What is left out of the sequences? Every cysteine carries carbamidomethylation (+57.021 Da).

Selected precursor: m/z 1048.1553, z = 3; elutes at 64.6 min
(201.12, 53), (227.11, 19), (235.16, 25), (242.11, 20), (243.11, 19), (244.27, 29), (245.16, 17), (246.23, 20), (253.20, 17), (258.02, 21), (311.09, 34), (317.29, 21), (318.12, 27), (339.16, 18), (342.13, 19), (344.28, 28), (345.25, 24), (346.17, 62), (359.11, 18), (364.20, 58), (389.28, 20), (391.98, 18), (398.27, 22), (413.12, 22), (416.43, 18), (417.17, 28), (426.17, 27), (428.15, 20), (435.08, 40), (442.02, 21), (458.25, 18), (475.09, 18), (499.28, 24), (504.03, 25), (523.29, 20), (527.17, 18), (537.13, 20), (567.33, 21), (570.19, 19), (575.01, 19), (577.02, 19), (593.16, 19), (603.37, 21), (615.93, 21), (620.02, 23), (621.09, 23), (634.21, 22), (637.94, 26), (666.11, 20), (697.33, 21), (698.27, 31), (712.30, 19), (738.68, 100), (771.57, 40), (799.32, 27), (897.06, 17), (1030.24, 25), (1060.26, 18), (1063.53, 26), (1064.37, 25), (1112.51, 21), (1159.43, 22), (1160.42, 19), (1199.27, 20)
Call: EAYAWTYEEDFYVPSEVYEHFAVAVK [probable]
Modified residues: none; Share of listed intensity explained: 36%; Bonds covered: 12 of 25; From protein: Transketolase (tkt, P45694); Observed mass: 3141.444 Da; Order taken from the database: E1-A2, T6-V13, P14-V17, Y18-E19, V25-K26
Assigned peaks:
- 201.12: b2
- 244.27: y5 2+
- 246.23: y2
- 311.09: b5 2+
- 317.29: y3
- 346.17: b3-H2O
- 364.20: b3
- 398.27: y4-H2O
- 416.43: y4
- 417.17: b4-H2O
- 435.08: b4
- 634.21: y6
- 738.68: y13 2+
- 771.57: y7
- 1063.53: y9

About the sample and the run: This sample is of Bacillus subtilis subsp. subtilis NCIB 3610 = ATCC 6051 = DSM 10 origin. Conditions of this sample: strain: NCIB 3610; material: pellicle biofilm cells; time: 28 h. enzyme=trypsin. Frag. method: HCD. Fragment masses are of low resolution, good to about 0.5 m/z.